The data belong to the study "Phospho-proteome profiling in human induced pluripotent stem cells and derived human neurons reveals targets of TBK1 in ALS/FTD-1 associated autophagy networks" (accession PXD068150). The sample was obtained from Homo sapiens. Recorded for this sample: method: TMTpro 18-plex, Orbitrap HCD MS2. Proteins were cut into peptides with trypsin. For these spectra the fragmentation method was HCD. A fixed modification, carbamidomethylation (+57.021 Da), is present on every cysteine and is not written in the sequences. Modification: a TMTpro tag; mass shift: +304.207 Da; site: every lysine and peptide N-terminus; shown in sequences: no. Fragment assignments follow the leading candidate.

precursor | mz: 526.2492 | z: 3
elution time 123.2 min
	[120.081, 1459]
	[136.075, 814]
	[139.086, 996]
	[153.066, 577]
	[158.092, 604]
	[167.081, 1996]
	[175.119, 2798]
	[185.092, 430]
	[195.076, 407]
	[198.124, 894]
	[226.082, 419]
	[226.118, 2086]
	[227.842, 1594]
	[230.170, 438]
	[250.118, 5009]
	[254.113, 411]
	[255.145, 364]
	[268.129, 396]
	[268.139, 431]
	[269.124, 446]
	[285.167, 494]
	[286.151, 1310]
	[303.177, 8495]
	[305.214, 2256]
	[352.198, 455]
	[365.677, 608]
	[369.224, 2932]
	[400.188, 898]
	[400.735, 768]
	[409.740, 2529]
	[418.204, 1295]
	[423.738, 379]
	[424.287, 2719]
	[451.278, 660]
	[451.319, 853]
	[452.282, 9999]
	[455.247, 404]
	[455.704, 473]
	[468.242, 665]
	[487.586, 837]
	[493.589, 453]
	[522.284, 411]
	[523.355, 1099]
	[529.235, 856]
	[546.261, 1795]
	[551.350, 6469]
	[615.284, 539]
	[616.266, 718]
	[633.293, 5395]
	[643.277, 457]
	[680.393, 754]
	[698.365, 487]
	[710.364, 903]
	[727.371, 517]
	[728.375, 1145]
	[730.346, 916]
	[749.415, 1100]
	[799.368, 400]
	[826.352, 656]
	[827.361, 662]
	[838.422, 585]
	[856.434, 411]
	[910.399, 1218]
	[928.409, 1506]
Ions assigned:
175.12 → y1 +R
303.18 → y2 +Q
418.20 → y3 +D
546.26 → y4 +Q
633.29 → y5 +S
730.35 → y6 +P
365.68 → y6 2+
452.28 → b1 +F
551.35 → b2 +V
680.39 → b3 +E
158.09 → y1-NH3
285.17 → y2-H2O
286.15 → y2-NH3
529.24 → y4-NH3
615.28 → y5-H2O
616.27 → y5-NH3
799.37 → y7-H3PO4
928.41 → y8-H3PO4
749.42 → b4-H3PO4
424.29 → a1
523.36 → a2
493.59 → prec-H3PO4 3+
167.08 → int(PS-H2O)
185.09 → int(PS)
120.08 → imm. F
305.21 → tag ion
Ranking:
* FVES[+79.9663]PSQDQR [99%]
Modified residues: phosphorylation on S4
Molecular formula: C58[13C]7H103N16[15N]2O25P
Calculated mass: 1575.7255 Da
Explained intensity: 62%
Bonds covered: 9 of 9
Organism: Homo sapiens